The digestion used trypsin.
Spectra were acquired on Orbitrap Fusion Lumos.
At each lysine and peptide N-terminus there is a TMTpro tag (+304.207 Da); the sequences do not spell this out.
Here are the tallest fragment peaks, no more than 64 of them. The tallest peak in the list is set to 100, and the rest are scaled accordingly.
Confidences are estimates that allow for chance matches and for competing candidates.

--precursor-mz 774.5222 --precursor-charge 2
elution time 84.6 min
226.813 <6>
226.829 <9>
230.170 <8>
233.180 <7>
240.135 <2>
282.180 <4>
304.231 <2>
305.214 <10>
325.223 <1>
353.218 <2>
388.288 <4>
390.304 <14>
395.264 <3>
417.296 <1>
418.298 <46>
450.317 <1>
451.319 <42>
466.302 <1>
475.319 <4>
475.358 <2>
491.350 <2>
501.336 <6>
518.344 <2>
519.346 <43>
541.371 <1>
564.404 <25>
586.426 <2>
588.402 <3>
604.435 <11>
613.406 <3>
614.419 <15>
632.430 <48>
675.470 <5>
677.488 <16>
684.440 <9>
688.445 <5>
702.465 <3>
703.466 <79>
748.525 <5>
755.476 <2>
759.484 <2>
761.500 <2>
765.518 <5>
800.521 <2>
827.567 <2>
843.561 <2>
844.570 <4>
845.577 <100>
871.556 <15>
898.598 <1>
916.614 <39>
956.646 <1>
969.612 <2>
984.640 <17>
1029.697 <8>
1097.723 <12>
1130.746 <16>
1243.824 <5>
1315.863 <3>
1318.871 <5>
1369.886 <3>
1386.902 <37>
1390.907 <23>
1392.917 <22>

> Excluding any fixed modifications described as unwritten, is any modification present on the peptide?
Nope.

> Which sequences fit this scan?
LTIAPALLK
ID confidence: 99%
Runners-up: -

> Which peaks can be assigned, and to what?
- internal APA, 240.135
- internal IAP, 282.180
- cleaved tag, 305.214
- internal IAPA, 353.218
- a1, 390.304
- internal PALL, 395.264
- b1, 418.298
- y1, 451.319
- a2, 491.350
- b2-H2O, 501.336
- b2, 519.346
- y2, 564.404
- a3, 604.435
- b3-H2O, 614.419
- b3, 632.430
- a4, 675.470
- y3, 677.488
- b4, 703.466
- y4, 748.525
- prec-H2O^2, 765.518
- b5, 800.521
- a6, 843.561
- y5, 845.577
- b6, 871.556
- y6, 916.614
- a7, 956.646
- b7, 984.640
- y7, 1029.697
- b8, 1097.723
- y8, 1130.746